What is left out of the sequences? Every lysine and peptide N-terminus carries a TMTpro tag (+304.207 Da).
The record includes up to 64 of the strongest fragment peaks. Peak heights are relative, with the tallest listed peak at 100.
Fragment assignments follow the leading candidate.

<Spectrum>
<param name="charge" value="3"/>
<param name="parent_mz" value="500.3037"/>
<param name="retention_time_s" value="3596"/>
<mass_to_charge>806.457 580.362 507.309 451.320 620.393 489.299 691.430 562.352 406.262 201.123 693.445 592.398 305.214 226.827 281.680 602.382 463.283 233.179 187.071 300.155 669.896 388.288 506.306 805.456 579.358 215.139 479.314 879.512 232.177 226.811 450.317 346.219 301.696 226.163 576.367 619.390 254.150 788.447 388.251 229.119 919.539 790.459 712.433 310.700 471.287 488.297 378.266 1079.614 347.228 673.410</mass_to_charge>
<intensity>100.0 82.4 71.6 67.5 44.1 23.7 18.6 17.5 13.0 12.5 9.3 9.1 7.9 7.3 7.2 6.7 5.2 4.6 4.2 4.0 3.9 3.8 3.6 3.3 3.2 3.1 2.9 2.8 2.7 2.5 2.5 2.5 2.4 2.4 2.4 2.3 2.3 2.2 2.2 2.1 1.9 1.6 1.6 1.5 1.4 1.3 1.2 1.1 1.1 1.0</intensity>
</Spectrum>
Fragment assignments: y1 at 451.320; y1++ at 226.163; y2 at 580.362; y3 at 693.445; y3++ at 347.228; y5 at 879.512; b1 at 406.262; b2 at 507.309; b3 at 620.393; b4 at 691.430; b5 at 806.457; b6 at 919.539; y2-H2O at 562.352; y2-H2O++ at 281.680; y4-H2O at 790.459; b2-H2O at 489.299; b3-H2O at 602.382; b5-H2O at 788.447; a1 at 378.266; a2 at 479.314; a3 at 592.398; int. AD at 187.071; int. DI-CO at 201.123; int. TI at 215.139; int. DI at 229.119; int. IAD at 300.155; tag ion at 305.214
Interpretation: TTIADIEK - 99%
Formula: C54[13C]14H117N11[15N]4O21
Error: -0.5 ppm
Matched intensity: 89%
Bond coverage: 7 of 7
Observed mass: 1497.889 Da
Residues whose order the peaks leave open: none

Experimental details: The peptides come from proteins digested with trypsin. Recorded on Orbitrap Fusion Lumos.